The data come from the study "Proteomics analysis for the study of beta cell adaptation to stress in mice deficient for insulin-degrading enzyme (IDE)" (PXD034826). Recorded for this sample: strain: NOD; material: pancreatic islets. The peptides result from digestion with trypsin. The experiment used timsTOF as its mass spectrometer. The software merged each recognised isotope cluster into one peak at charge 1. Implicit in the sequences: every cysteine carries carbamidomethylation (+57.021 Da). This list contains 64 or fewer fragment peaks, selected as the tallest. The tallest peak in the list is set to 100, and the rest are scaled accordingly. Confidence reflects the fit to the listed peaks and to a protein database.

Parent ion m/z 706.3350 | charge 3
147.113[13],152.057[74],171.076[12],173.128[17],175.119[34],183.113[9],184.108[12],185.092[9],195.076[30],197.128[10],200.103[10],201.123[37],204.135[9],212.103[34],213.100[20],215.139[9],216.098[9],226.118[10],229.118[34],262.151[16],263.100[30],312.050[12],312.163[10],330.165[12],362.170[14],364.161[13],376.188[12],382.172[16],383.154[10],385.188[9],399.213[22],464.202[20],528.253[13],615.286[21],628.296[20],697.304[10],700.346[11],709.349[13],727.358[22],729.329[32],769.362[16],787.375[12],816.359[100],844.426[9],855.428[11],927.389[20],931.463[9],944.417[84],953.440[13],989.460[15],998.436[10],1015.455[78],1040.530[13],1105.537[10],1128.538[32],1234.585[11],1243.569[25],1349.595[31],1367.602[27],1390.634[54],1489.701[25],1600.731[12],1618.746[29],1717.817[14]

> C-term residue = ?
Arginine, symbol R.

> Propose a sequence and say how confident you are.
NPSTVEVFDLAQSNSEHSR, confident

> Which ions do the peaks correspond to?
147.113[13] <?>,152.057[74] <?>,171.076[12] <?>,173.128[17] <int(TV-CO)>,175.119[34] <y1>,183.113[9] <int(TV-H2O)>,184.108[12] <a2>,185.092[9] <int(PS)>,195.076[30] <b2-NH3>,197.128[10] <?>,200.103[10] <int(AQ)>,201.123[37] <int(TV)>,204.135[9] <?>,212.103[34] <b2>,213.100[20] <?>,215.139[9] <?>,216.098[9] <int(QS)>,226.118[10] <?>,229.118[34] <int(VE)>,262.151[16] <y2>,263.100[30] <int(FD)>,312.050[12] <?>,312.163[10] <?>,330.165[12] <int(TVE)>,362.170[14] <int(VFD)>,364.161[13] <?>,376.188[12] <int(EVF)>,382.172[16] <b4-H2O>,383.154[10] <b4-NH3>,385.188[9] <?>,399.213[22] <y3>,464.202[20] <y8-NH3 2+>,528.253[13] <y4>,615.286[21] <y5>,628.296[20] <b6>,697.304[10] <?>,700.346[11] <?>,709.349[13] <b7-H2O>,727.358[22] <b7>,729.329[32] <y6>,769.362[16] <?>,787.375[12] <?>,816.359[100] <y7>,844.426[9] <?>,855.428[11] <?>,927.389[20] <y8-NH3>,931.463[9] <?>,944.417[84] <y8>,953.440[13] <?>,989.460[15] <b9>,998.436[10] <y9-NH3>,1015.455[78] <y9>,1040.530[13] <?>,1105.537[10] <?>,1128.538[32] <y10>,1234.585[11] <?>,1243.569[25] <y11>,1349.595[31] <?>,1367.602[27] <?>,1390.634[54] <y12>,1489.701[25] <y13>,1600.731[12] <y14-H2O>,1618.746[29] <y14>,1717.817[14] <y15>

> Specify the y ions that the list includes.
y1, y2, y3, y4, y5, y6, y7, y8, y9, y10, y11, y12, y13, y14 and y15.

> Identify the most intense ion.
Peak at m/z 816.359, assigned y7: the last 7 residues (SNSEHSR), charge 1+.

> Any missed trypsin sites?
No site was missed.

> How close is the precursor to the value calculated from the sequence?
Referenced to the computed m/z of 706.3347, the error is +0.5 ppm.